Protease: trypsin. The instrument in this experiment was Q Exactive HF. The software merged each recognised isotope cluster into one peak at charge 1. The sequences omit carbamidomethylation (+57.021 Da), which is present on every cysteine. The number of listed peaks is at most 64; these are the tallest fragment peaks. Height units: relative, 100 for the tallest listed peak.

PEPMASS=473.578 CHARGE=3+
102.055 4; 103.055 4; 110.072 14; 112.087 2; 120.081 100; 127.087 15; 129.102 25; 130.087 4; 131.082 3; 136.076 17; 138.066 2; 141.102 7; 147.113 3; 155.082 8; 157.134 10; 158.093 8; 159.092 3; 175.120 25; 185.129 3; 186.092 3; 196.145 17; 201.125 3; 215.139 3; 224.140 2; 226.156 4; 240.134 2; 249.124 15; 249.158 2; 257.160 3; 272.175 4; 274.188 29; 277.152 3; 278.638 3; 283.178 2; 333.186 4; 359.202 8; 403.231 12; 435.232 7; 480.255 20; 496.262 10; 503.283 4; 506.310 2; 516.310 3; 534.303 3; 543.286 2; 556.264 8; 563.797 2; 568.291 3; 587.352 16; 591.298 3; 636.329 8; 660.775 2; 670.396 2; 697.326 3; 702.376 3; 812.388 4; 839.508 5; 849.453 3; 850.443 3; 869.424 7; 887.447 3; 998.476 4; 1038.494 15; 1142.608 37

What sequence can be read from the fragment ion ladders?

At charge 3+, a precursor m/z of 473.578 gives a neutral mass of 1417.712 Da.

y series, read from the C-terminus, starting from water plus a proton (19.018):
y1 175.120: +156.102 = R
y2 274.188: +99.068 = V
y3 403.231: +129.043 = E
y4 516.310: +113.079 = L/I
y5 587.352: +71.042 = A
y6 702.376: +115.024 = D
y7 849.453: +147.077 = F
y9 1142.608: +293.155 = possibly H + R
Remainder from the last y ion to MH+: 276.11 = possibly E + F

From these steps alone: <gap 276.11><gap 293.155>FDALEVR. I and L are not distinguished.

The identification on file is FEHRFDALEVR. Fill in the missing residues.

FE accounts for the 276.11 gap (calc. 276.111).
HR accounts for the 293.155 gap (calc. 293.160).
The whole peptide comes to 1417.710 Da, against 1417.712 measured.

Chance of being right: 99%
Fragment assignments: E immonium (102.055); H immonium (110.072); R-NH3 immonium (112.087); F immonium (120.081); AL-CO internal (157.134); y_1-NH3 (158.093); y_1 (175.120); AL internal (185.129); a_2 (249.124); y_2-NH3 (257.160); y_2 (274.188); y_3 (403.231); y_8²⁺ (503.283); y_4 (516.310); HRFD internal (556.264); y_5 (587.352); y_10²⁺ (636.329); y_6 (702.376); y_7 (849.453); b_8-H2O (998.476); y_9 (1142.608)